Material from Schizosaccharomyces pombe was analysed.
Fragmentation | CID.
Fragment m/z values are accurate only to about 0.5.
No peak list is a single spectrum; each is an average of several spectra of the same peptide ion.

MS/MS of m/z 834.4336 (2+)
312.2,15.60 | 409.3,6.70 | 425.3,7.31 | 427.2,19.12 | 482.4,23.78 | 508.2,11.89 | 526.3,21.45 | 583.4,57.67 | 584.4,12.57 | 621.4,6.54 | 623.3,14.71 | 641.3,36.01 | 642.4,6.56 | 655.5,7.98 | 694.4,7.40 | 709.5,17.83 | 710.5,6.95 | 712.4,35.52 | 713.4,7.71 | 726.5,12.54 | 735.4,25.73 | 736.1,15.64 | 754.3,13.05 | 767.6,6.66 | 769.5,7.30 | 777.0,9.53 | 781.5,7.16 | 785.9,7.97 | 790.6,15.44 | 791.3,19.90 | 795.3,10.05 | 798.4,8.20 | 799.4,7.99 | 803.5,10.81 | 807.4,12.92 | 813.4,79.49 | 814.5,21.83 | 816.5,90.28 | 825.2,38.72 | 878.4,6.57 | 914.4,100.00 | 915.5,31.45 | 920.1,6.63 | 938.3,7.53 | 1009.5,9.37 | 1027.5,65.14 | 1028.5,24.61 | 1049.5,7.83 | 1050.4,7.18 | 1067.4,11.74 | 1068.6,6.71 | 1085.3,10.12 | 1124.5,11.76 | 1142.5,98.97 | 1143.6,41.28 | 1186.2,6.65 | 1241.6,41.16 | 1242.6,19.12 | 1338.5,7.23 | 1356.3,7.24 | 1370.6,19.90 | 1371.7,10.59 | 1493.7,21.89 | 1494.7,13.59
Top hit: PTVEVDLTTETGIHR
Assignment confidence: very high
Close rivals: none found
Modified residues: none
Elemental formula: C71H118N20O26
Bond coverage: 14 of 14
Protein's organism: Schizosaccharomyces pombe
Residues whose order the peaks leave open: none
Assignments:
- y2, 312.2
- y3, 425.3
- y4, 482.4
- y5, 583.4
- y6, 712.4
- y7, 813.4
- y8, 914.4
- y9, 1027.5
- y10, 1142.5
- y11, 1241.6
- y11^2, 621.4
- y12, 1370.6
- y13^2, 735.4
- y14^2, 785.9
- b4, 427.2
- b5, 526.3
- b6, 641.3
- b7, 754.3
- b14, 1493.7
- y6-H2O, 694.4
- y7-H2O, 795.3
- y9-H2O, 1009.5
- y10-H2O, 1124.5
- y14-H2O^2, 777.0
- b4-H2O, 409.3
- b5-H2O, 508.2
- b6-H2O, 623.3
- precursor-H2O^2, 825.2
- y5 M+1, 584.4
- b6 M+1, 642.4
- y6 M+1, 713.4
- y7 M+1, 814.5
- y8 M+1, 915.5
- y9 M+1, 1028.5
- y10 M+1, 1143.6
- y11 M+1, 1242.6
- y12 M+1, 1371.7
- b14 M+1, 1494.7